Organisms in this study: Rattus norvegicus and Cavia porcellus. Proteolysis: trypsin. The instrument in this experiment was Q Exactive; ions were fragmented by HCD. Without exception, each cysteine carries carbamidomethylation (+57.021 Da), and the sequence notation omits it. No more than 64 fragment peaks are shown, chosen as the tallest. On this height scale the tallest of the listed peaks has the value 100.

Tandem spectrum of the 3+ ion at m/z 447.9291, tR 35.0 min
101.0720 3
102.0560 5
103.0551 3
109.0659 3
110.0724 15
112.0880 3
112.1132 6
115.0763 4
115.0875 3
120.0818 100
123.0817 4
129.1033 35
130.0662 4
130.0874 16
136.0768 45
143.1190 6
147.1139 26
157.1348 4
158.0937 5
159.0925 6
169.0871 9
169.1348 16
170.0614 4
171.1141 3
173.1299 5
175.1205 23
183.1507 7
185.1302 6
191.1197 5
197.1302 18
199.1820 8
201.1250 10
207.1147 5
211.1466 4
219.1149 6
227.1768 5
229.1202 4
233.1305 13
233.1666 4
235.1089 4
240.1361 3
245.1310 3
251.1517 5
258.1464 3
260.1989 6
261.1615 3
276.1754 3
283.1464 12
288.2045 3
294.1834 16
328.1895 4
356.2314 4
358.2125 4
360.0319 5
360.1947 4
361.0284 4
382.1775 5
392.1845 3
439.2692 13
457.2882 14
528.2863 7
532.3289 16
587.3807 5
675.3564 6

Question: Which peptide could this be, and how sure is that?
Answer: KQVTPLFAYFK
Confidence: firm

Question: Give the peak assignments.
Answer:
| m/z | ion |
|---|---|
| 101.0720 | immonium Q |
| 120.0818 | immonium F |
| 129.1033 | y1-H2O |
| 130.0874 | y1-NH3 |
| 136.0768 | immonium Y |
| 147.1139 | y1 |
| 240.1361 | b2-NH3 |
| 294.1834 | y2 |
| 356.2314 | b3 |
| 358.2125 | int PLF |
| 382.1775 | int FAY |
| 439.2692 | b4-H2O |
| 528.2863 | y4 |
| 675.3564 | y5 |

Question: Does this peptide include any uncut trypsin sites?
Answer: Yes; the enzyme missed 1, after K1.

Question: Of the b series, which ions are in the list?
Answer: b3.